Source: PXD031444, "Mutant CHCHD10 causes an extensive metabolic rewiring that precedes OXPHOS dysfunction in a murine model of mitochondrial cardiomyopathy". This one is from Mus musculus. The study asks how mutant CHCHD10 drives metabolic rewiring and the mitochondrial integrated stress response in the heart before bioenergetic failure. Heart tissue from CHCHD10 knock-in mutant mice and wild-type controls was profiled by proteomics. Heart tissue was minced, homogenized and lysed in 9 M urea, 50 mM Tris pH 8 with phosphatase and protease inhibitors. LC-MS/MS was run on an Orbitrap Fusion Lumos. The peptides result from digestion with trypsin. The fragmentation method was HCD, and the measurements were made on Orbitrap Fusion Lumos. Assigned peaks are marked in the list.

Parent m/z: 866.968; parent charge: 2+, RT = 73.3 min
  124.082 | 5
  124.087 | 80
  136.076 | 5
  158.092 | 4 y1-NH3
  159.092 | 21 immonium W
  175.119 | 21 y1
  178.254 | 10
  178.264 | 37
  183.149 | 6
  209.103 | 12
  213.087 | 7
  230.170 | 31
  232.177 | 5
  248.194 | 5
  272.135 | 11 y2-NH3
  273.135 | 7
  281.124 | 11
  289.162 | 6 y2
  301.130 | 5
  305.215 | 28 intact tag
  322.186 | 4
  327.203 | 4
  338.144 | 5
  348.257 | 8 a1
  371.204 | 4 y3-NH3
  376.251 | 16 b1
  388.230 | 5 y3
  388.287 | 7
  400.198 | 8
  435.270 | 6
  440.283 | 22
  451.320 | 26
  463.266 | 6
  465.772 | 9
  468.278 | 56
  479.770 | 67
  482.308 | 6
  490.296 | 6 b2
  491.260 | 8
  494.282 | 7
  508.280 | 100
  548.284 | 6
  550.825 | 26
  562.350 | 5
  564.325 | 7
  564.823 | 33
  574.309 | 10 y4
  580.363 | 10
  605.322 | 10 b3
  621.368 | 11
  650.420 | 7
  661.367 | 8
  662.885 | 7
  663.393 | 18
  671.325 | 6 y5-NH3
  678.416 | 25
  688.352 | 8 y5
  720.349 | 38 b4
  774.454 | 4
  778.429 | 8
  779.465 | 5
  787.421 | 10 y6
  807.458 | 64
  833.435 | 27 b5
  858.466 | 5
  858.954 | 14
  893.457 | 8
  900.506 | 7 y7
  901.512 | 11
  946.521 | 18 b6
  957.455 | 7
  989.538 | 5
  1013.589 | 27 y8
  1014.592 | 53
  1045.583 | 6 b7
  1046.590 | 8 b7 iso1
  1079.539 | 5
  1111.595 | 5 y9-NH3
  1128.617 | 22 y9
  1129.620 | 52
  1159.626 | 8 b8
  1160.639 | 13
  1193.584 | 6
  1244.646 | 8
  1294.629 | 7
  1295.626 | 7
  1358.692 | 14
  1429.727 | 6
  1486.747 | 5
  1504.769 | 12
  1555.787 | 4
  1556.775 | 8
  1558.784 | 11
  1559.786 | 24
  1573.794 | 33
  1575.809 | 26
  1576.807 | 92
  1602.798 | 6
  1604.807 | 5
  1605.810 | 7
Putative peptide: (tmtpro)-ANDDIIVNWVNR (99%)
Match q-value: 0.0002; Neutral mass: 1731.921 Da; Residues whose order the peaks leave open: none